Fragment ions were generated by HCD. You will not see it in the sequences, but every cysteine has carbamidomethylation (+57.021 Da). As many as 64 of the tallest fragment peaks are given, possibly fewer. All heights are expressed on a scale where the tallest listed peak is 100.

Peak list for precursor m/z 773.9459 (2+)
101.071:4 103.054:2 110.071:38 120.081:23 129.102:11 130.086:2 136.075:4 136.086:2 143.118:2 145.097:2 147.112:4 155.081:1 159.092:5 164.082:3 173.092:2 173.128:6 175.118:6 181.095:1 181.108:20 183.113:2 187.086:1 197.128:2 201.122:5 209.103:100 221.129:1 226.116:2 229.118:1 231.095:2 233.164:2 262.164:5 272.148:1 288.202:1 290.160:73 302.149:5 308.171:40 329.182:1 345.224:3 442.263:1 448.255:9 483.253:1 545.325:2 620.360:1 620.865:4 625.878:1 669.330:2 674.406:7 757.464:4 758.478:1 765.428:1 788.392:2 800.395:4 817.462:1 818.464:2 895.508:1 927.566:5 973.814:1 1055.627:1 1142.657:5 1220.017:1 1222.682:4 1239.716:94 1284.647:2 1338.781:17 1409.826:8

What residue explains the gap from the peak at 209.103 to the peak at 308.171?
The match is valine (V): gap 99.068, residue mass 99.068.

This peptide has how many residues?
Residue count: 14.

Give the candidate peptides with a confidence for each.
#1 HAVPSQGLWLLGLR (99%)

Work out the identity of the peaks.
101.071 [immonium Q], 110.071 [immonium H], 159.092 [immonium W], 175.118 [y1+], 181.108 [a2+], 197.128 [int VP], 209.103 [b2+], 288.202 [y2+], 290.160 [b3-H2O+], 308.171 [b3+], 345.224 [y3+], 483.253 [int PSQGL], 620.360 [y11++], 669.330 [int PSQGLW], 757.464 [y6+], 765.428 [p-NH3++], 927.566 [y8+], 1055.627 [y9+], 1142.657 [y10+], 1222.682 [y11-NH3+], 1239.716 [y11+], 1338.781 [y12+], 1409.826 [y13+]

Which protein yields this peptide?
Tripartite motif-containing protein 72 (TRIM72, Q6ZMU5), residues 373 to 386.

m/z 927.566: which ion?
m/z 927.566 represents y8+, namely the last 8 residues (GLWLLGLR), charge 1+.

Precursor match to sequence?
The calculated m/z is 773.9463, so the error is -0.5 ppm.